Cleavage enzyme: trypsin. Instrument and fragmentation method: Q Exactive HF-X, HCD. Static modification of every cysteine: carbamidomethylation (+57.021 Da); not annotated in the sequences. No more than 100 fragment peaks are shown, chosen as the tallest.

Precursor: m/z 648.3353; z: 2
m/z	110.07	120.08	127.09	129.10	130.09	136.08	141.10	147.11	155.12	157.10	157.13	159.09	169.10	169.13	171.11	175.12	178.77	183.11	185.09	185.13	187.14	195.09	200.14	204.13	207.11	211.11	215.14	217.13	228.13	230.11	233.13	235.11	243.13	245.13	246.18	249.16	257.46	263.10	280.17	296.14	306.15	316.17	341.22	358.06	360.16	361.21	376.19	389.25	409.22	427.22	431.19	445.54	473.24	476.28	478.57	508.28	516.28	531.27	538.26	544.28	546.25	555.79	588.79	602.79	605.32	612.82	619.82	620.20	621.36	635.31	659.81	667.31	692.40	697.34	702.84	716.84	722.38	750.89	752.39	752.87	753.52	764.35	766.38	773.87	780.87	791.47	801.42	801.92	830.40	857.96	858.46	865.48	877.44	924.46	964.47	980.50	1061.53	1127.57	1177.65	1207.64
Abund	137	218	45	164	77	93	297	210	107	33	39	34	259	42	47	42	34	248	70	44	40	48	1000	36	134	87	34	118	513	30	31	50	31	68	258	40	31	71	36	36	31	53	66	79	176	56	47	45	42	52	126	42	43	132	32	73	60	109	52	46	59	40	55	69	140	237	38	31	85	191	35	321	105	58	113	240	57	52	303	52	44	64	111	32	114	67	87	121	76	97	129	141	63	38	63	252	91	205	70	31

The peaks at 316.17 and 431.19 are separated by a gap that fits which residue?
The gap amounts to 115.02; the matching residue is aspartate (D) at residue mass 115.03.

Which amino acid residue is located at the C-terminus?
K (lysine).

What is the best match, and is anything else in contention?
1) APFDLFESK[GG]K [0.99]

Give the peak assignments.
120.08 imm. F; 129.10 y1-18; 130.09 y1-17; 141.10 a2; 147.11 y1; 169.10 b2; 316.17 b3; 360.16 internal-PFD; 376.19 internal-FDL; 389.25 y2; 431.19 b4; 473.24 internal-PFDL; 476.28 y3; 516.28 a5; 544.28 b5; 605.32 y4; 612.82 y9(2+); 752.39 y5; 865.48 y6; 980.50 y7; 1127.57 y8

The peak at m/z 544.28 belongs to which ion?
The signal at m/z 544.28 is annotated b5: the first 5 residues (APFDL), charge 1+.